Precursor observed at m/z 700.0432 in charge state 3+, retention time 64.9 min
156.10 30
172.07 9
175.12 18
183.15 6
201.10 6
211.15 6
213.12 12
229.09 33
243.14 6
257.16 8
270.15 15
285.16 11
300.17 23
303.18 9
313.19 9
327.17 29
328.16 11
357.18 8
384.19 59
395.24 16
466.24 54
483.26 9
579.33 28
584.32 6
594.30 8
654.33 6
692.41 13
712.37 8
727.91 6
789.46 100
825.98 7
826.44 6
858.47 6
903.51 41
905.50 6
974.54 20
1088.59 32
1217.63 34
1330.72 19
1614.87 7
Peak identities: none made
Sequence: no peptide assigned
Observed mass: 2097.108 Da

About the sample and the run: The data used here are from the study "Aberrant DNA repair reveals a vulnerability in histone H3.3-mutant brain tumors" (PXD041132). Taxonomy: Homo sapiens. Conditions of this sample: strain: U2OS; material: cells (histone gel bands from total extract). The enzyme used for digestion was trypsin. Precursors were fragmented using HCD; instrument: Q Exactive HF.